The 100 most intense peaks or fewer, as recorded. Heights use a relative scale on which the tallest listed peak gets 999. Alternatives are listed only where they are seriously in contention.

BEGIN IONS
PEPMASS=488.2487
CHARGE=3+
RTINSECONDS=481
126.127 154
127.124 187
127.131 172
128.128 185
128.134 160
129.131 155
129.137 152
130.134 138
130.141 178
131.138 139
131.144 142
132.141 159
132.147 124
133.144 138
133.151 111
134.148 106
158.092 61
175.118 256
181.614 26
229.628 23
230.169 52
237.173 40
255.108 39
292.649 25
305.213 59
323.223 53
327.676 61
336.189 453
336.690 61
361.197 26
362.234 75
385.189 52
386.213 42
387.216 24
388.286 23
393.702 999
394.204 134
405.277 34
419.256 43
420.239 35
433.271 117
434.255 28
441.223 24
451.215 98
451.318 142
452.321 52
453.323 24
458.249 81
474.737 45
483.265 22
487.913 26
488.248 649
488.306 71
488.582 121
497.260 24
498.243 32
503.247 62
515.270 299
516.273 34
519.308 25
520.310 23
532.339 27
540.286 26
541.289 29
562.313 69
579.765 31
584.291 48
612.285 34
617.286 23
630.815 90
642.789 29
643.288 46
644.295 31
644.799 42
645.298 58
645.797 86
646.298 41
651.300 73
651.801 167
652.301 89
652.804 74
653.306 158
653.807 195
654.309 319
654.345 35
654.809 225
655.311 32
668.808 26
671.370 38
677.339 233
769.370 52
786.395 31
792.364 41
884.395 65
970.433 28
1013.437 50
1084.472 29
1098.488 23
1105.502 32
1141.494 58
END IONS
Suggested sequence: [TMTpro]-GAEDDRGPWR [0.99]
Modifications: a TMTpro tag on the N-terminus | Elemental formula: C56[13C]7H96N18[15N]2O20 | Calculated monoisotopic mass: 1461.7285 Da | Precursor error: -2.9 ppm | Backbone bonds with an ion: 9 of 9 | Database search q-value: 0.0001 | Protein match: Eukaryotic translation initiation factor 3 subunit A (EIF3A, Q14152) | Location: 1132-1141 | Neutral mass: 1461.724 Da
What each peak is: 175.118 (y1) | 361.197 (y2) | 458.249 (y3) | 229.628 (y3 2+) | 515.270 (y4) | 671.370 (y5) | 336.189 (y5 2+) | 786.395 (y6) | 393.702 (y6 2+) | 451.215 (y7 2+) | 362.234 (b1) | 433.271 (b2) | 562.313 (b3) | 677.339 (b4) | 792.364 (b5) | 474.737 (b6 2+) | 503.247 (b7 2+) | 158.092 (y1-NH3) | 441.223 (y3-NH3) | 497.260 (y4-H2O) | 498.243 (y4-NH3) | 654.345 (y5-NH3) | 327.676 (y5-NH3 2+) | 769.370 (y6-NH3) | 385.189 (y6-NH3 2+) | 884.395 (y7-NH3) | 1013.437 (y8-NH3) | 1084.472 (y9-NH3) | 405.277 (a2) | 488.248 (prec 3+) | 305.213 (whole tag) | 126.127 (tag reporter) | 127.124 (tag reporter) | 127.131 (tag reporter) | 128.128 (tag reporter) | 128.134 (tag reporter) | 129.131 (tag reporter) | 129.137 (tag reporter) | 130.134 (tag reporter) | 130.141 (tag reporter) | 131.138 (tag reporter) | 131.144 (tag reporter) | 132.141 (tag reporter) | 132.147 (tag reporter) | 133.144 (tag reporter) | 133.151 (tag reporter) | 134.148 (tag reporter) | 336.690 (y5 2+ M+1) | 394.204 (y6 2+ M+1) | 488.582 (prec 3+ M+1) | 516.273 (y4 M+1)

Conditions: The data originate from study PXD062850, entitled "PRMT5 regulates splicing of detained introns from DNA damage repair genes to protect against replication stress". Taxon: Homo sapiens. Enzyme: trypsin. Fragment spectra were generated by HCD and measured on Orbitrap Eclipse.